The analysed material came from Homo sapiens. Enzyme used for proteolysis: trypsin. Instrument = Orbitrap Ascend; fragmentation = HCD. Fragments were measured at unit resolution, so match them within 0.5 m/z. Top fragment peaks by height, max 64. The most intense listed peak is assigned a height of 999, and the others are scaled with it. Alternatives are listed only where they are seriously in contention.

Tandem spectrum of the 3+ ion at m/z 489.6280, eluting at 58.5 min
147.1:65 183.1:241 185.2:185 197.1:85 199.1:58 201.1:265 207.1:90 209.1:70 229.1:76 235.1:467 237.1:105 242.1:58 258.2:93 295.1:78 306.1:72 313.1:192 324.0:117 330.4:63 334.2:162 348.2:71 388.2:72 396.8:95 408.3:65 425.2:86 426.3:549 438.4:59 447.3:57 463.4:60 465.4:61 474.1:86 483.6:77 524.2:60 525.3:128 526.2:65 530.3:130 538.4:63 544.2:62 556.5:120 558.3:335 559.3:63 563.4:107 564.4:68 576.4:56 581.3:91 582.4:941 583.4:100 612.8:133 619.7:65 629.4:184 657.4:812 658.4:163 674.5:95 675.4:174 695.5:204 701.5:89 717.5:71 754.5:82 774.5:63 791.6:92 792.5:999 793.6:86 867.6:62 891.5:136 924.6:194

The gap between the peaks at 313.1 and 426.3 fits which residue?
The gap is 113.2, which matches leucine or isoleucine (L/I), residue mass 113.1.

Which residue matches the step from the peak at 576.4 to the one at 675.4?
The gap is 99.0, which matches valine (V), residue mass 99.1.

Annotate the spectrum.
185.2 (y1 +R[Label:13C(6)15N(4)]); 313.1 (y2 +Q); 426.3 (y3 +I); 525.3 (y4 +V); 582.4 (y5 +G); 695.5 (y6 +L); 348.2 (y6^2); 792.5 (y7 +P); 396.8 (y7^2); 891.5 (y8 +V); 563.4 (y10^2 +PH); 229.1 (b2 +EV); 576.4 (b5 +LPH); 675.4 (b6 +V); 295.1 (y2-H2O); 408.3 (y3-H2O); 558.3 (b5-H2O); 657.4 (b6-H2O); 754.5 (b7-H2O); 867.6 (b8-H2O); 201.1 (a2); 559.3 (b5-H2O M+1); 583.4 (y5 M+1); 658.4 (b6-H2O M+1); 793.6 (y7 M+1)

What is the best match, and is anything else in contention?
EVLPHVPLGVIQR[Label:13C(6)15N(4)] (99%)

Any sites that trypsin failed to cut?
None were missed.